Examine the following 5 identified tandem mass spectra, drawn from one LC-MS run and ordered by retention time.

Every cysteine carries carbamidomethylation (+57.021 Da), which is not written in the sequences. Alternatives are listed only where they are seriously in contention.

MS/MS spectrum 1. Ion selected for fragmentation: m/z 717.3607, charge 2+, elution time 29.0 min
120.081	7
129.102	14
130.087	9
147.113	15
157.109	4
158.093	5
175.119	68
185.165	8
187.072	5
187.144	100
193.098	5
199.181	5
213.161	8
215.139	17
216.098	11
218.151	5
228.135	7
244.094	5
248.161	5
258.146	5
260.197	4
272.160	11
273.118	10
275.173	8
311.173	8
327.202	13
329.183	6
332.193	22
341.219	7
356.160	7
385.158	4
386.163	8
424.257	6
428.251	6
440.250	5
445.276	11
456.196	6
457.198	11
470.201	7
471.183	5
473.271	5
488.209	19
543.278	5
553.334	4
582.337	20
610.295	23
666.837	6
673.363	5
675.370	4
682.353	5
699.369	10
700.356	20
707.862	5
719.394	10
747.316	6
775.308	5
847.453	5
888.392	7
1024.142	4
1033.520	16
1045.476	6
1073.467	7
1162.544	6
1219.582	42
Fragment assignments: 147.113 = y1 +K, 218.151 = y2 +A, 275.173 = y3 +G, 332.193 = y4 +G, 445.276 = y5 +L, 582.337 = y6 +H, 719.394 = y7 +H, 847.453 = y8 +Q, 1033.520 = y10 +GQ(+0.98), 1219.582 = y12 +GE, 610.295 = y12 2+, 666.837 = y13 2+ +I, 215.139 = b2 +TI, 272.160 = b3 +G, 129.102 = y1-H2O, 130.087 = y1-NH3, 258.146 = y3-NH3, 428.251 = y5-NH3, 187.144 = a2, 187.072 = GE internal, 228.135 = LGG internal, 244.094 = GEG internal
Sequences that fit: {"TIGEGQ(+0.98)QHHLGGAK": 0.95}

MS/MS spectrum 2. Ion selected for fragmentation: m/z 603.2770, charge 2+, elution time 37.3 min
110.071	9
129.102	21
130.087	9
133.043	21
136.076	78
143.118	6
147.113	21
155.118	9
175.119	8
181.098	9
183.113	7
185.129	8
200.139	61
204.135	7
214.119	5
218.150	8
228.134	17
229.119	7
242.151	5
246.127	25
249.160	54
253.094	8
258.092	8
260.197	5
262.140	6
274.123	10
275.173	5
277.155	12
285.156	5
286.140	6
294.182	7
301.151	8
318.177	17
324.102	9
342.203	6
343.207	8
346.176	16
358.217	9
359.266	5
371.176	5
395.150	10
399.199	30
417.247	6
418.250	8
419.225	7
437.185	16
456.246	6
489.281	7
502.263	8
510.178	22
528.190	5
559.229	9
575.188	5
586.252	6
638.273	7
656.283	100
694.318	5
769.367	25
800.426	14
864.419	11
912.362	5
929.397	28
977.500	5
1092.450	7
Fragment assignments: 147.113 = y1 +K, 262.140 = y2 +D, 399.199 = y3 +H, 559.229 = y4 +C, 656.283 = y5 +P, 769.367 = y6 +L, 929.397 = y7 +C, 1092.450 = y8 +Y, 277.155 = b2 +LY, 437.185 = b3 +C, 129.102 = y1-H2O, 130.087 = y1-NH3, 638.273 = y5-H2O, 912.362 = y7-NH3, 249.160 = a2, 246.127 = CL-CO internal, 253.094 = HD internal, 258.092 = PC internal, 274.123 = CL internal, 324.102 = YC internal, 371.176 = CLP internal, 395.150 = PCH internal, 510.178 = PCHD internal, 110.071 = immonium H, 133.043 = immonium C(cam), 136.076 = immonium Y
Sequences that fit: {"LYCLPCHDK": 0.99}

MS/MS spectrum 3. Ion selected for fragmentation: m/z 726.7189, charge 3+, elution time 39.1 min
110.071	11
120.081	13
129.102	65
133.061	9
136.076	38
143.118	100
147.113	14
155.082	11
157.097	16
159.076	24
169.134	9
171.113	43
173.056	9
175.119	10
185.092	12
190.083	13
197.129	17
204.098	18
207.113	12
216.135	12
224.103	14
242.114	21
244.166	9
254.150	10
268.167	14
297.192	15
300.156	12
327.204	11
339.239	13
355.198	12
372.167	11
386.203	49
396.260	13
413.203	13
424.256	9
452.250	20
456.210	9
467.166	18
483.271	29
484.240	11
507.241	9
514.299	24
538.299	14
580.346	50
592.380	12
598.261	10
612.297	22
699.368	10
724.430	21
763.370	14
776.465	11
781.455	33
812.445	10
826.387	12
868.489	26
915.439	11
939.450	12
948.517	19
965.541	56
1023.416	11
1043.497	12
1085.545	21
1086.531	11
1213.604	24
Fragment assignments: 133.061 = y1 +N, 190.083 = y2 +G, 386.203 = y4 +PV, 514.299 = y5 +K, 724.430 = y7 +PL, 781.455 = y8 +G, 868.489 = y9 +S, 965.541 = y10 +P, 483.271 = y10 2+, 171.113 = b2 +AV, 300.156 = b3 +E, 699.368 = b7, 812.445 = b8 +L, 1085.545 = b11 +SN(+0.98)A, 1213.604 = b12 +Q, 173.056 = y2-NH3, 948.517 = y10-NH3, 538.299 = y11-H2O 2+, 456.210 = b5-H2O, 143.118 = a2, 129.102 = VG-CO internal, 155.082 = GP internal, 157.097 = VG internal, 169.134 = PV-CO internal, 185.092 = PS internal, 197.129 = PV internal, 216.135 = SK internal, 224.103 = PSG-H2O internal, 242.114 = PSG internal, 254.150 = PVG internal, 268.167 = GPL internal, 339.239 = KPL internal, 355.198 = SGPL internal, 396.260 = GPLK internal, 413.203 = PLSN(+0.98) internal, 452.250 = PSGPL internal, 484.240 = PLSN(+0.98)A internal, 580.346 = PSGPLK internal, 592.380 = PLKPVG internal, 612.297 = PLSN(+0.98)AQ internal
Sequences that fit: {"AVESSKPLSN(+0.98)AQPSGPLKPVGN": 0.95}

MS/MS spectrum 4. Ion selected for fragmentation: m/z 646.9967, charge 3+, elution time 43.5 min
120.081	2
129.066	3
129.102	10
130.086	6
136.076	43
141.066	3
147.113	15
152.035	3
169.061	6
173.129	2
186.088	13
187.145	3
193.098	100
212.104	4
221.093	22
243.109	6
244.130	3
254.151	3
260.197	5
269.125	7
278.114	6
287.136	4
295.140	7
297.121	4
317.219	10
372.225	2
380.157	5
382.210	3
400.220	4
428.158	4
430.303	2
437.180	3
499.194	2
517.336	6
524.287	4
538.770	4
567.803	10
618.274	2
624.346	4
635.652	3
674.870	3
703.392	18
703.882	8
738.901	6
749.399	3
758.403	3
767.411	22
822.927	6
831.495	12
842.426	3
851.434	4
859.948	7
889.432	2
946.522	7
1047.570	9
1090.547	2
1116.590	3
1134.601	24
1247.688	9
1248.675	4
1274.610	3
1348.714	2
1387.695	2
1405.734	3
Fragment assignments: 147.113 = y1 +K, 260.197 = y2 +I, 317.219 = y3 +G, 430.303 = y4 +L, 517.336 = y5 +S, 703.392 = y7 +GE, 831.495 = y8 +K, 946.522 = y9 +D, 1047.570 = y10 +T, 524.287 = y10 2+, 1134.601 = y11 +S, 567.803 = y11 2+, 1247.688 = y12 +L, 624.346 = y12 2+, 674.870 = y13 2+ +T, 738.901 = y15 2+ +AG, 767.411 = y16 2+ +G, 859.948 = y18 2+ +GQ, 221.093 = b2 +GY, 278.114 = b3 +G, 129.102 = y1-H2O, 130.086 = y1-NH3, 1116.590 = y11-H2O, 758.403 = y16-H2O 2+, 822.927 = y17-NH3 2+, 851.434 = y18-NH3 2+, 193.098 = a2, 129.066 = GA internal, 186.088 = GQ internal, 243.109 = GQG internal, 244.130 = DK internal, 287.136 = GAGT internal, 136.076 = immonium Y
Sequences that fit: {"GYGQGAGTLSTDKGESLGIK": 0.99}

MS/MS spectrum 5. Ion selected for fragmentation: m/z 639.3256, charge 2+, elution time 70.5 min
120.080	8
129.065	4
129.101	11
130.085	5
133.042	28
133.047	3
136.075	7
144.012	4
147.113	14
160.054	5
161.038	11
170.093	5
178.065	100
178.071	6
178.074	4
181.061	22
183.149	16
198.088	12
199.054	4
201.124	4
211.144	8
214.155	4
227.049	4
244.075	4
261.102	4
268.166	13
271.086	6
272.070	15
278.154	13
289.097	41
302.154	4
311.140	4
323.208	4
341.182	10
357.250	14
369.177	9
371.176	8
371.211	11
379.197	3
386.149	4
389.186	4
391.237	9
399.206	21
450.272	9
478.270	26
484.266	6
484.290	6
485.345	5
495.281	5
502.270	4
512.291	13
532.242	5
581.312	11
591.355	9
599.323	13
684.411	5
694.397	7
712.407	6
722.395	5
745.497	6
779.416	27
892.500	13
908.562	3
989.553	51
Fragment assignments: 147.113 = y1 +K, 278.154 = y2 +M, 391.237 = y3 +L, 478.270 = y4 +S, 591.355 = y5 +I, 722.395 = y6 +M, 779.416 = y7 +G, 892.500 = y8 +L, 989.553 = y9 +P, 495.281 = y9 2+, 289.097 = b2 +CQ, 386.149 = b3 +P, 129.101 = y1-H2O, 130.085 = y1-NH3, 271.086 = b2-H2O, 272.070 = b2-NH3, 133.042 = a1, 261.102 = a2, 268.166 = PLG internal, 302.154 = LGM internal, 389.186 = GMIS internal, 399.206 = PLGM internal, 512.291 = PLGMI internal, 599.323 = PLGMIS internal
Sequences that fit: {"CQPLGMISLMK": 0.99}

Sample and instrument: This sample is of Homo sapiens origin. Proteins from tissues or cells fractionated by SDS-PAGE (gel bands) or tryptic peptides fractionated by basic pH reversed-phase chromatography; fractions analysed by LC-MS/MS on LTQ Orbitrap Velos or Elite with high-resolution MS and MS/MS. Experimental condition: clinical group: histologically normal; time: adult; material: urinary bladder; extract: basic reversed-phase peptide fractionation; method: basic reversed-phase fractionation, LTQ Orbitrap Elite; fraction: 03. Method used for fragmentation: HCD.